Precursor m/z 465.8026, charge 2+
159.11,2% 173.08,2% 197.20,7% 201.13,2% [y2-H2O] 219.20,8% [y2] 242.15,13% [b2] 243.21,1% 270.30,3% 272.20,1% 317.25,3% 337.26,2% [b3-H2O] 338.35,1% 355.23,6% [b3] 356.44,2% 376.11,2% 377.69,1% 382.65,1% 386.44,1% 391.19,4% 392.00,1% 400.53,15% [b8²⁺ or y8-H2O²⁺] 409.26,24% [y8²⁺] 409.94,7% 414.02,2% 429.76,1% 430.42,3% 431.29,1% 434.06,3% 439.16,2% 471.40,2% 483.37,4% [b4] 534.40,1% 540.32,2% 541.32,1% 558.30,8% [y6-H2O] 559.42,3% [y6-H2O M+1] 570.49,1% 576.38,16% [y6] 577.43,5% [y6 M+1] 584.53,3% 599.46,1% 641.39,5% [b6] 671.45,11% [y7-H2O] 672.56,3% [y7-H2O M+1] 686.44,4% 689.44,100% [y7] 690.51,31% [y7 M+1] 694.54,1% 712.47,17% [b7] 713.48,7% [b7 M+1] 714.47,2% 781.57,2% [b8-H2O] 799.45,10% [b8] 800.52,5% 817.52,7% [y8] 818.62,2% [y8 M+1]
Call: IKLKSAASL
Certainty: almost certain, 99%
Other contenders: none
Theoretical neutral mass: 929.5910 Da; Measured neutral mass: 929.591 Da; Residues whose order the peaks leave open: S5-A6

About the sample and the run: Sample species: Homo sapiens. Sample details: material: plasma; extract: pull-down eluate, SDS-PAGE gel band, trypsin and chymotrypsin in-gel digest; fraction: gel spot 18. Peptides were produced with chymotrypsin as the protease. Acquired on LTQ Orbitrap with CID. Fragment m/z values are accurate only to about 0.5.